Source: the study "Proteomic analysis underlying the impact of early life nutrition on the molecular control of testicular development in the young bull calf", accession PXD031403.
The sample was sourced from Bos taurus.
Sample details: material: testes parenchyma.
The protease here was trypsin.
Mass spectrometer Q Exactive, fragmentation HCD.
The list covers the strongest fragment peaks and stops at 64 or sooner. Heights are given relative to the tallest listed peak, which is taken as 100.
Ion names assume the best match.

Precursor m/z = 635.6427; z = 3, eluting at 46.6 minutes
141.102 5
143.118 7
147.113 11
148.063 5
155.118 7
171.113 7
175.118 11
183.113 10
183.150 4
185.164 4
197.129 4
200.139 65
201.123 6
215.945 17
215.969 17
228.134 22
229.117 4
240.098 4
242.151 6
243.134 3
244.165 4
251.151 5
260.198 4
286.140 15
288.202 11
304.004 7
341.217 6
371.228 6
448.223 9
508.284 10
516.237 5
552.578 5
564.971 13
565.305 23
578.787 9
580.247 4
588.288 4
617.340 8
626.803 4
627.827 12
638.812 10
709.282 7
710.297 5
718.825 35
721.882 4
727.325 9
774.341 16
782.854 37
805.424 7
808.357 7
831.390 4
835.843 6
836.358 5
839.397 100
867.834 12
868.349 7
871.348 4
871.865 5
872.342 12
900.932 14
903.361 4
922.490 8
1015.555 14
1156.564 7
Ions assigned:
* 175.118 = y1 +R
* 288.202 = y2 +I
* 588.288 = y9^2
* 638.812 = y10^2 +T
* 718.825 = y11^2 +C(+57.02)
* 782.854 = y12^2 +Q
* 839.397 = y13^2 +L
* 228.134 = b2 +NI
* 341.217 = b3 +L
* 774.341 = y12-NH3^2
* 200.139 = a2
* 242.151 = LQ internal
* 243.134 = EI internal
Peptide call: NILQC(+57.02)TSEEERQEIR
Reliability: 0.99
Formula: C76H129N25O30S
Error: +0.3 ppm
Intensity explained: 45%
Cleavages seen: 7 of 14
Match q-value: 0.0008
Residues the ladder does not order: N1-I2, S7-E13